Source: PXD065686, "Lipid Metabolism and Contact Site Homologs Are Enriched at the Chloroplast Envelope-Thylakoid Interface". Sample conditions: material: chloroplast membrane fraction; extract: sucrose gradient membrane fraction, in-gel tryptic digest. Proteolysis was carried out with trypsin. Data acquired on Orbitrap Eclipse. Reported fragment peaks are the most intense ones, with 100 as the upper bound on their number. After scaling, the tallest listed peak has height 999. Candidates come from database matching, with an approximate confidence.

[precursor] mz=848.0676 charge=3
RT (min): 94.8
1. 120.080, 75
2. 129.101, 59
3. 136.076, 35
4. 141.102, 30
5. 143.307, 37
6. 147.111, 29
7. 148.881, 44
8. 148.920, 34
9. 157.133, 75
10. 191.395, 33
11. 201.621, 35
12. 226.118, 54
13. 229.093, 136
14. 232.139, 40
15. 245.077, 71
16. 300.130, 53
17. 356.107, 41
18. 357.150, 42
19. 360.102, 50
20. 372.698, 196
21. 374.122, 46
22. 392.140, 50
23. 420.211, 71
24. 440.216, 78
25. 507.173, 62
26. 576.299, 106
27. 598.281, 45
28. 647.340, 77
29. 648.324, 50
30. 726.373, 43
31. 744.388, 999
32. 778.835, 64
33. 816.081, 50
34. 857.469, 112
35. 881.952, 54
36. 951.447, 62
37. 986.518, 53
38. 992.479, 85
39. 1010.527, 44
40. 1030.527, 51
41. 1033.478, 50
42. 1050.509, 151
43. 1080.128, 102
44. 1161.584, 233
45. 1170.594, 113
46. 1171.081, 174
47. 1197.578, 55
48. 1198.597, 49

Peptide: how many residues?
Residue count: 24.

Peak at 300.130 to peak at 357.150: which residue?
The gap amounts to 57.020; the matching residue is glycine (G) at residue mass 57.021.

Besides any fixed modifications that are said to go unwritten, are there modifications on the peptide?
No reportable modification.

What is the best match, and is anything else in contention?
NNAGFPHNVVFDEDEIPAGVDASK (confidence 99%)

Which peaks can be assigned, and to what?
| m/z | ion |
|---|---|
| 744.388 | y8 |
| 372.698 | y8^2 |
| 1050.509 | b10 |
| 229.093 | b2 |
| 857.469 | y9 |
| 576.299 | y6 |
| 440.216 | int PAGVD |
| 647.340 | y7 |
| 120.080 | imm F |
| 420.211 | y4 |
| 245.077 | int DE |
| 778.835 | b14^2 |
| 507.173 | int FDED |
| 951.447 | b9 |
| 129.101 | y1-H2O |
| 1197.578 | b11 |
| 226.118 | int PAG |
| 986.518 | y10 |
| 300.130 | b3 |
| 1033.478 | b10-NH3 |
| 360.102 | int DED |
| 374.122 | int EDE |
| 726.373 | y8-H2O |
| 357.150 | b4 |
| 356.107 | int EDE-H2O |
| 147.111 | y1 |

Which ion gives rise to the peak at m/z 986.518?
m/z 986.518 = y10; the last 10 residues (EIPAGVDASK), charge 1+.

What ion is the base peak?
m/z 744.388 represents y8, namely the last 8 residues (PAGVDASK), charge 1+.

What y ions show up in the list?
y1, y4, y6, y7, y8, y9 and y10.

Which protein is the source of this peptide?
Plastocyanin, chloroplastic (PETE, P16002, Pisum sativum), residues 100 to 123; the same sequence is also encoded elsewhere (other genes: 1).